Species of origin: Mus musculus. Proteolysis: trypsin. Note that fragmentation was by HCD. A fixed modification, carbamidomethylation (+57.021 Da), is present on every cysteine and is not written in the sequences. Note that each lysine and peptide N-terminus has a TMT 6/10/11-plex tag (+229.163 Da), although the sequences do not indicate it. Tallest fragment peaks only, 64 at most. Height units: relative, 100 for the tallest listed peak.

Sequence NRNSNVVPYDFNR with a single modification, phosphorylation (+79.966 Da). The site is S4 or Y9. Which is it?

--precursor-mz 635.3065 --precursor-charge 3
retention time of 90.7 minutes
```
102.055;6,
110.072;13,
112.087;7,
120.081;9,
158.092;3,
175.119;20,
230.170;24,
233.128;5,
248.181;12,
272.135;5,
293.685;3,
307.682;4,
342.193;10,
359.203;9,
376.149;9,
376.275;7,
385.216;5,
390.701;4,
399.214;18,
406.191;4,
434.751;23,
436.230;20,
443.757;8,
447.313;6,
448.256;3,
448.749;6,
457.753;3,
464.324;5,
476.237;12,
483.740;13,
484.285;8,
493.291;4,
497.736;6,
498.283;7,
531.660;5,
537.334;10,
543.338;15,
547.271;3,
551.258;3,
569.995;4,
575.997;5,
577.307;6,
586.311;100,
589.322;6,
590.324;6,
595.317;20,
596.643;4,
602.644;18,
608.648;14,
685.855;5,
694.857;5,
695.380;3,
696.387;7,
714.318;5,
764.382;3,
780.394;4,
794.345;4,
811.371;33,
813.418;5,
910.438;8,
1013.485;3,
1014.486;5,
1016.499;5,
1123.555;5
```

The site is S4, and the peptide is written NRNS[+79.9663]NVVPYDFNR. Checked against b6²⁺ at 497.736, y6 at 811.371 and y7 at 910.438: S4 fits, no fit for Y9.

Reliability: high, 99%
Assignments: 112.087 = R-NH3 immonium, 120.081 = F immonium, 158.092 = y1-NH3, 175.119 = y1, 230.170 = whole tag, 272.135 = y2-NH3, 307.682 = b3²⁺, 342.193 = b4-H3PO4²⁺, 376.149 = internal PYD, 399.214 = b5-H3PO4²⁺, 406.191 = y6²⁺, 436.230 = y3, 448.749 = b6-H3PO4²⁺, 497.736 = b6²⁺, 498.283 = b7-H3PO4²⁺, 547.271 = b7²⁺, 551.258 = y4, 602.644 = parent-H3PO4³⁺, 685.855 = b10-H3PO4²⁺, 714.318 = y5, 794.345 = y6-NH3, 811.371 = y6, 910.438 = y7, 1123.555 = y9